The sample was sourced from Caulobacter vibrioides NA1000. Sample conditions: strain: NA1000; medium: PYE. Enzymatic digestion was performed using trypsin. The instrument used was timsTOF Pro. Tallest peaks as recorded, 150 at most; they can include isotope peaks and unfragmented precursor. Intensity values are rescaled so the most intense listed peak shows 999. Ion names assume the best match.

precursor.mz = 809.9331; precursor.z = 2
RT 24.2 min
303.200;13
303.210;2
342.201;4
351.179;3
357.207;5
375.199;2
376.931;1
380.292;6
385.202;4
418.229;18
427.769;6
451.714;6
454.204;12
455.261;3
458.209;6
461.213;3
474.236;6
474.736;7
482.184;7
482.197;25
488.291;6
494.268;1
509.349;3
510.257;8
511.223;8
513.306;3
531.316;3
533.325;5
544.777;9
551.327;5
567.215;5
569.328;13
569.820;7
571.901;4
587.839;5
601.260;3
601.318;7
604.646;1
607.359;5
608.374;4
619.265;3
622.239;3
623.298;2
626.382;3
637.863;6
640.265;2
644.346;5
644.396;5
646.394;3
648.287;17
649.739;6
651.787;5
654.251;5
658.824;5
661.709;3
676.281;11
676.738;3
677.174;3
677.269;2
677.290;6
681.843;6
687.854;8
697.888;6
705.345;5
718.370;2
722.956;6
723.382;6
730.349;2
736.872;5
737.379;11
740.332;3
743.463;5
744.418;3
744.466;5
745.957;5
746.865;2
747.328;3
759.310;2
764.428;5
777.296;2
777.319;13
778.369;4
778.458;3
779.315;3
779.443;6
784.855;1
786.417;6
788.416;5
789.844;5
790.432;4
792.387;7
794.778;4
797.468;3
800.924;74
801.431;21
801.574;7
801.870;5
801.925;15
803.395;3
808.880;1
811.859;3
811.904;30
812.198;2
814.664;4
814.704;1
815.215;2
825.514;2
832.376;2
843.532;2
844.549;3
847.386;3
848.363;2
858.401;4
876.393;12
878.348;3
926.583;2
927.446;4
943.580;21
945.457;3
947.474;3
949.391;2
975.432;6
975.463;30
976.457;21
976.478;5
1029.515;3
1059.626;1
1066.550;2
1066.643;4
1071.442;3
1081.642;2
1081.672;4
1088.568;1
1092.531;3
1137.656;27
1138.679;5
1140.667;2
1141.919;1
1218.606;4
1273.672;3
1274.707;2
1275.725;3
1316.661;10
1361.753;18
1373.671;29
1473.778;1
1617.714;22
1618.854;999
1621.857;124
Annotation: y3 +GVK at 303.20, y4 +D at 418.23, y5 +I at 531.32, y6 +L at 644.40, y7 +V at 743.46, y9 +TV at 943.58, y10 +H(cam) at 1137.66, y10 2+ at 569.33, y11 +H at 1274.71, y11 2+ at 637.86, y12 +S at 1361.75, b5 at 482.20, b6 +H(cam) at 676.28, b7 +T at 777.32, b8 +V at 876.39, b9 +V at 975.46, b10 2+ +L at 544.78, b11 2+ +I at 601.32, b12 +D at 1316.66, b12 2+ at 658.82, b13 +G at 1373.67, b14 2+ +V at 736.87, y5-H2O at 513.31, y6-H2O at 626.38, y8-NH3 at 825.51, y13-NH3 at 1473.78, y13-NH3 2+ at 737.38, b7-H2O at 759.31, a5 at 454.20, a6 at 648.29, precursor-H2O 2+ at 800.92, precursor at 1618.85, int(LID) at 342.20, int(H(cam)TVV) at 494.27, precursor-H2O 2+ isotope at 801.43, precursor-H2O 2+ 2nd isotope at 801.93
Plausible peptides:
1. GAESHH(cam)TVVLIDGVK	90%
Modified residues: carbamidomethylation on H6
Precursor mass error: +2.6 ppm
Share of listed intensity explained: 70%
Precursor neutral mass: 1617.852 Da
Order not fixed by the main ion series: G1-E3